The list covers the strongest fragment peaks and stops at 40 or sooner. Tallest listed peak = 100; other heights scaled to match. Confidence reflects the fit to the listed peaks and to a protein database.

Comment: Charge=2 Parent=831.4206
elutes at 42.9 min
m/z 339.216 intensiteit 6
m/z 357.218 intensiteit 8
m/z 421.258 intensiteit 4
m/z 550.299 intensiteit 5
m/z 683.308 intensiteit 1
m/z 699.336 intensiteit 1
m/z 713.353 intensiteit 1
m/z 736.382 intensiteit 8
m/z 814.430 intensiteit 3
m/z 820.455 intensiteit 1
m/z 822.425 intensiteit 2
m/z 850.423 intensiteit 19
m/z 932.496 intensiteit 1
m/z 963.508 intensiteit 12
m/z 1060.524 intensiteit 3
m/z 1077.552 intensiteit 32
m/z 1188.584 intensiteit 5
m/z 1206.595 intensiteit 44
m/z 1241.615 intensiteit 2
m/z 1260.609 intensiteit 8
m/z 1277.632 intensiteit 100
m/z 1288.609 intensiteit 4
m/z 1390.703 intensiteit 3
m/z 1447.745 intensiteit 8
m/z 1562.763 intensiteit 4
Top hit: VDGIAENLNWEVFR - 99%
Mods: none | Chemical formula: C75H112N20O23 | Calculated monoisotopic mass: 1660.8209 Da | Error: +3.4 ppm | Explained intensity: 89% | Bond coverage: 10 of 13 | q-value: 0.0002 | Residues the ladder does not order: G3-I4, V12-R14
Matched peaks:
m/z 339.216 intensiteit 6 (none)
m/z 357.218 intensiteit 8 (none)
m/z 421.258 intensiteit 4 (y3)
m/z 550.299 intensiteit 5 (y4)
m/z 683.308 intensiteit 1 (none)
m/z 699.336 intensiteit 1 (b7)
m/z 713.353 intensiteit 1 (none)
m/z 736.382 intensiteit 8 (y5)
m/z 814.430 intensiteit 3 (none)
m/z 820.455 intensiteit 1 (none)
m/z 822.425 intensiteit 2 (none)
m/z 850.423 intensiteit 19 (y6)
m/z 932.496 intensiteit 1 (none)
m/z 963.508 intensiteit 12 (y7)
m/z 1060.524 intensiteit 3 (y8-NH3)
m/z 1077.552 intensiteit 32 (y8)
m/z 1188.584 intensiteit 5 (y9-H2O)
m/z 1206.595 intensiteit 44 (y9)
m/z 1241.615 intensiteit 2 (none)
m/z 1260.609 intensiteit 8 (y10-NH3)
m/z 1277.632 intensiteit 100 (y10)
m/z 1288.609 intensiteit 4 (none)
m/z 1390.703 intensiteit 3 (none)
m/z 1447.745 intensiteit 8 (y12)
m/z 1562.763 intensiteit 4 (y13)

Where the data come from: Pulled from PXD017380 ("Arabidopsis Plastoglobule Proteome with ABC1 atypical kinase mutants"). Species sampled: Arabidopsis thaliana. Sample conditions: strain: Col-0; time: 2.5 weeks growth; medium: soil, 16 hour photoperiod. Digestion enzyme: trypsin. Instrument for these spectra: Q Exactive.